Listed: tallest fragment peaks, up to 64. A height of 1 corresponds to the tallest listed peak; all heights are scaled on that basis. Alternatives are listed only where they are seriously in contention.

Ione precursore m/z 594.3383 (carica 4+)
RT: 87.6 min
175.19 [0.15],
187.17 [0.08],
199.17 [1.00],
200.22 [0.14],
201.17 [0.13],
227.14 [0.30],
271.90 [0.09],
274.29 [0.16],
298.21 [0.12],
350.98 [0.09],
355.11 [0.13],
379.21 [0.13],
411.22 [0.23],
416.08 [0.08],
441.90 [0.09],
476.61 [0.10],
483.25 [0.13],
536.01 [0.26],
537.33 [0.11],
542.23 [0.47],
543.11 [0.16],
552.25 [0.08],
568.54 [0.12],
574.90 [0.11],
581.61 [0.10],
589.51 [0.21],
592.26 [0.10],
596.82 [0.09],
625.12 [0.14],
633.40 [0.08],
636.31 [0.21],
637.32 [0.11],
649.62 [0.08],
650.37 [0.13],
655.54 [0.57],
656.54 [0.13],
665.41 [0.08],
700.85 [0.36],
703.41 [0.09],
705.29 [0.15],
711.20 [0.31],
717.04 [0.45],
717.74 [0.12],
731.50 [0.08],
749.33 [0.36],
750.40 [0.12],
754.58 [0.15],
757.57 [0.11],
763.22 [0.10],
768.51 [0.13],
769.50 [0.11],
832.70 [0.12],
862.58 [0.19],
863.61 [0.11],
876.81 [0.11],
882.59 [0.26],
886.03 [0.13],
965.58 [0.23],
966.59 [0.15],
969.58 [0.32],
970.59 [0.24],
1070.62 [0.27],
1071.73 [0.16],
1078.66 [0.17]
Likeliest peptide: IIALGHSAVITDLTSNLLMHVR [almost certain]
Modified residues: none
Calculated mass: 2373.3202 Da
Intensity explained: 55%
Observed mass: 2373.324 Da
Explained peaks: 175.19 y1, 274.29 y2, 542.23 y4, 271.90 y4^2+, 655.54 y5, 768.51 y6, 882.59 y7, 441.90 y7^2+, 969.58 y8, 1070.62 y9, 536.01 y9^2+, 700.85 y12^2+, 717.04 y20^3+, 227.14 b2, 298.21 b3, 862.58 b9, 703.41 b14^2+, 199.17 a2, 411.22 y3 or b4, 543.11 y4 isotope, 656.54 y5 isotope, 863.61 b9 isotope, 970.59 y8 isotope, 1071.73 y9 isotope

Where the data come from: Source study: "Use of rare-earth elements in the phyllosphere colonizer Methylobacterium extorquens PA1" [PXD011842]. Taxon: Methylorubrum extorquens PA1. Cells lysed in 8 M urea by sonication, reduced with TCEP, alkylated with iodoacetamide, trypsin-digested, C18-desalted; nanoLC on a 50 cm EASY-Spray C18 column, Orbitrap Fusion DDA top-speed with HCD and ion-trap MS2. Protease: trypsin. Instrument: Orbitrap Fusion, HCD. Fragment m/z values are accurate only to about 0.5.